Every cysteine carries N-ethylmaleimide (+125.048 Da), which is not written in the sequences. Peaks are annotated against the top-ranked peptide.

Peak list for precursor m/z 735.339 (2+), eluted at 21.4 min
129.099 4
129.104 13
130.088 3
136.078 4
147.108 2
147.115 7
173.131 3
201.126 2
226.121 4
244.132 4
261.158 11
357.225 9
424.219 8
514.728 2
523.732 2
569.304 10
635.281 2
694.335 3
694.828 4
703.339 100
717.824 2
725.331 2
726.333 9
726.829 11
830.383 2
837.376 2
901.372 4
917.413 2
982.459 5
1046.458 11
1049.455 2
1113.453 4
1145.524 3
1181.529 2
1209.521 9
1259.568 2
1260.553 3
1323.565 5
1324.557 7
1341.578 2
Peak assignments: 703.339 (precursor-CH4SO++), 1046.458 (b9), 261.158 (y2), 726.829 (precursor-NH3++), 569.304 (b5), 357.225 (b3), 726.333 (precursor-H2O++), 1209.521 (b10), 424.219 (y3), 147.115 (y1), 1324.557 (b11 13C), 1323.565 (b11), 982.459 (b9-CH4SO), 244.132 (y2-NH3), 136.078 (imm(Y)), 901.372 (y7), 1113.453 (y9), 1145.524 (b10-CH4SO), 173.131 (a2), 130.088 (y1-NH3), 514.728 (b9-H2O++), 830.383 (b7), 917.413 (b8), 1259.568 (b11-CH4SO), 1049.455 (y9-CH4SO), 201.126 (b2), 635.281 (y10++), 523.732 (b9++), 837.376 (y7-CH4SO), 1181.529 (a10)
Candidate: SIRPDNM(+15.99)SEYNK
Probability correct: 0.99
Alternative assignments: none
Formula: C60H96N18O23S
Calculated mass: 1468.6616 Da
Matched intensity: 87%
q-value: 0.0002
Neutral mass: 1468.663 Da

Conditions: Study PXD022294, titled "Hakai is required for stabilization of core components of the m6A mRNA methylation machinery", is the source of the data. Sample origin: Drosophila melanogaster. Conditions of this sample: strain: S2R+; material: cells; silac mix: Hakai knockdown (heavy) vs lacZ control knockdown (light), forward. The digest was prepared with trypsin. Instrument and fragmentation method: Q Exactive Plus, HCD.